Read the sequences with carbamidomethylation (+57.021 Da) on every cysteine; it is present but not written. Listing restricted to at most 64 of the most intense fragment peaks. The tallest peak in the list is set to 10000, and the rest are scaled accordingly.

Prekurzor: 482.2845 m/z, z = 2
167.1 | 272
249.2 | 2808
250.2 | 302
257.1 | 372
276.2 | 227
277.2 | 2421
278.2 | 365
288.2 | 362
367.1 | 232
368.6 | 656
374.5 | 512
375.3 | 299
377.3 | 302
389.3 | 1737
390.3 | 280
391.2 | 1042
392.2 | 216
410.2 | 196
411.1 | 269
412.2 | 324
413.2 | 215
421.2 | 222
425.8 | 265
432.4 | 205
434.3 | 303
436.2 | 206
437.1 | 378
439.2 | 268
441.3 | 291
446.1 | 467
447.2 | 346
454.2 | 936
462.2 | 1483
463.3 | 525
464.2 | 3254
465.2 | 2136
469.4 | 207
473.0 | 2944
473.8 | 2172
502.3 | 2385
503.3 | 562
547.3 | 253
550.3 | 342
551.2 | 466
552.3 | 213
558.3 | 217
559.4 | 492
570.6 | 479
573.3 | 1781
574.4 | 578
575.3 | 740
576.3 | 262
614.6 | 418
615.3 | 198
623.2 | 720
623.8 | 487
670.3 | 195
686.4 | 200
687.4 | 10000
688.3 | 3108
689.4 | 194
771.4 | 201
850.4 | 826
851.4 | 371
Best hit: IYNALTIR (confidence 0.99)
Mods: none
Calculated mass: 962.5549 Da
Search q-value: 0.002
Organism: Chlamydomonas reinhardtii
Specificity: one end was not made by the enzyme
Residues whose order the peaks leave open: I7-R8
Matched peaks: 687.4: y_6 | 688.3: y_6 isotope | 473.0: p-H2O++ | 249.2: a_2 | 277.2: b_2 | 502.3: y_4 | 573.3: y_5 | 389.3: y_3 | 462.2: b_4 | 391.2: b_3 | 850.4: y_7 | 575.3: b_5 | 574.4: y_5 isotope | 503.3: y_4 isotope | 463.3: b_4 isotope | 851.4: y_7 isotope | 288.2: y_2 | 390.3: y_3 isotope | 576.3: b_5 isotope | 547.3: a_5 | 558.3: b_5-NH3 | 392.2: b_3 isotope | 771.4: b_7-H2O | 670.3: y_6-NH3

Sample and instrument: Sample from Chlamydomonas reinhardtii. Enzymatic digestion was performed using trypsin. Fragmentation type: CID. Expect fragment mass errors of up to 0.5 m/z.